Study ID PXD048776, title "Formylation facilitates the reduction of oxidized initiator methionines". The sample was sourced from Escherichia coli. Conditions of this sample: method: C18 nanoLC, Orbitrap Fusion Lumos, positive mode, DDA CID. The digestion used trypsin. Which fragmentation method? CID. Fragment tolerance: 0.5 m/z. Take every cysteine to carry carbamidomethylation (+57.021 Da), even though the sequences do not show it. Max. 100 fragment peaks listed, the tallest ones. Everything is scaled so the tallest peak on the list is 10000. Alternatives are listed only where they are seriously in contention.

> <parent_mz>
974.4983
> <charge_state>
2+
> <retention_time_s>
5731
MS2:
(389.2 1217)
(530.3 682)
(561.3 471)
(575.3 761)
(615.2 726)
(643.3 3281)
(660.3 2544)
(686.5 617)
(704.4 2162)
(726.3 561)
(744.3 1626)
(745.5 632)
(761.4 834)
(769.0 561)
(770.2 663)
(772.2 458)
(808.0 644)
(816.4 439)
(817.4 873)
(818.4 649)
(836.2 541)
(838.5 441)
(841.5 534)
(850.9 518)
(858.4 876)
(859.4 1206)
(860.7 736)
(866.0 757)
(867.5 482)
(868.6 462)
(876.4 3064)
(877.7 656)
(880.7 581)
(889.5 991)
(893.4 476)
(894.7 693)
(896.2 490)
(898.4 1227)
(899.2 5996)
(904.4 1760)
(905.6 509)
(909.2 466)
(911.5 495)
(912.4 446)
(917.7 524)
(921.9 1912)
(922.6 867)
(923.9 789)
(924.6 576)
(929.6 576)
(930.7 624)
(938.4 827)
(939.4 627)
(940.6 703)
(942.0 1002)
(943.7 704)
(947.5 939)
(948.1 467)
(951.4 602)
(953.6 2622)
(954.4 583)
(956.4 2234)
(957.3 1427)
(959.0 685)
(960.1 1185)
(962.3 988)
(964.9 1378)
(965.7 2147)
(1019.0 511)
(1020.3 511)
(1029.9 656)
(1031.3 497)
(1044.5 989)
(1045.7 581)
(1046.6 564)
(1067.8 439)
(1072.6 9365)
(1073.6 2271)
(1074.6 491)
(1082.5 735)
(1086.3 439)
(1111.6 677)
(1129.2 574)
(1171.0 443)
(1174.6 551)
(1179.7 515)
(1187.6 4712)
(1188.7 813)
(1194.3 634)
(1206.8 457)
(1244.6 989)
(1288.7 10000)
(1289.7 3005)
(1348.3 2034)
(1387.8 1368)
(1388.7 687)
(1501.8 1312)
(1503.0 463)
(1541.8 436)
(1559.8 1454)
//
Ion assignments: 389.2 y3+, 575.3 y5+, 704.4 y6+, 817.4 y7+, 904.4 y8+, 1072.6 y10+, 1187.6 y11+, 1288.7 y12+, 1387.8 y13+, 1501.8 y14+, 808.0 y15++, 889.5 y16++, 561.3 b5+, 660.3 b6+, 761.4 b7+, 876.4 b8+, 1044.5 b10+, 1244.6 b12+, 1559.8 b15+, 686.5 y6-H2O+, 643.3 b6-NH3+, 744.3 b7-NH3+, 858.4 b8-H2O+, 859.4 b8-NH3+, 1541.8 b15-H2O+, 965.7 p-H2O++, 745.5 b7-NH3+ iso1, 905.6 y8+ iso1, 1073.6 y10+ iso1, 1188.7 y11+ iso1, 1289.7 y12+ iso1, 1388.7 y13+ iso1, 1503.0 y14+ iso1
Proposed peptides:
1. GLM(diox)LNVTDPASIESVLEK (90%)
Modifications: dioxidation on M3
Formula: C83H142N20O31S
Monoisotopic mass: 1946.9871 Da
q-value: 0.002
Source protein: 3-oxoacyl-[acyl-carrier-protein] reductase FabG (fabG, P0AEK2)
Position in protein: 55-72
Neutral mass: 1946.982 Da